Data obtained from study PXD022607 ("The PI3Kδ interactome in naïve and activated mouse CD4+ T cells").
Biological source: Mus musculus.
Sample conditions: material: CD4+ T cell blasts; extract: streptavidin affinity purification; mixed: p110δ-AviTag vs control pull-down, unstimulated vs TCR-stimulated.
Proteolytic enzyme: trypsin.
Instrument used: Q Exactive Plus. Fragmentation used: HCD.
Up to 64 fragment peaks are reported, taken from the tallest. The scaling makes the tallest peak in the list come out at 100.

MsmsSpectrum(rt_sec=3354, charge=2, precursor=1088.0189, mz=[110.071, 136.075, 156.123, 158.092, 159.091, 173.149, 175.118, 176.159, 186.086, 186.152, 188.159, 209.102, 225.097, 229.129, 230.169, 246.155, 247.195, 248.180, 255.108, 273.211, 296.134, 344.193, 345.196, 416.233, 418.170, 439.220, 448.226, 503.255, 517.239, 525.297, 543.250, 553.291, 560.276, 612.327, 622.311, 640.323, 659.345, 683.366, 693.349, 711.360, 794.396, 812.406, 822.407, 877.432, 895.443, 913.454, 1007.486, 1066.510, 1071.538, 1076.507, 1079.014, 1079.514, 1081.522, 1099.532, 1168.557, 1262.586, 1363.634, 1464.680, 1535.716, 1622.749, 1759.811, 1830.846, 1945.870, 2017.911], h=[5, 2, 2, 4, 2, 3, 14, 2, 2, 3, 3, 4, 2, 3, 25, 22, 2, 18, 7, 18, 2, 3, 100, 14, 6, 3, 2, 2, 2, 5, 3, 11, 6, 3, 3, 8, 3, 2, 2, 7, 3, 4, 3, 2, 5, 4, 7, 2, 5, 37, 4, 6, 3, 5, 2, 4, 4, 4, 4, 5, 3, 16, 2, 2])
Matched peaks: 175.12 (y1 +R) | 246.16 (y2 +A) | 503.26 (y5 +GAE) | 560.28 (y6 +G) | 659.35 (y7 +V) | 822.41 (y8 +Y) | 1007.49 (y10 +GQ) | 622.31 (b4) | 693.35 (b5 +A) | 794.40 (b6 +T) | 895.44 (b7 +T) | 1081.52 (b8 +W) | 1168.56 (b9 +S) | 158.09 (y1-NH3) | 229.13 (y2-NH3) | 543.25 (y6-NH3) | 1076.51 (y11-H2O) | 1262.59 (y12-H2O) | 1363.63 (y13-H2O) | 1464.68 (y14-H2O) | 1535.72 (y15-H2O) | 1622.75 (y16-H2O) | 1759.81 (y17-H2O) | 1830.85 (y18-H2O) | 877.43 (b7-H2O) | 1079.01 (parent-H2O++) | 1079.51 (parent-NH3++) | 186.09 (internal GGA) | 296.13 (internal AHS) | 110.07 (H immonium) | 136.08 (Y immonium) | 159.09 (W immonium) | 230.17 (whole tag)
Leading candidate: [+229.1629]-N[-17.0265]AHSATTWSGQYVGGAEAR
Assignment confidence: favoured, 70%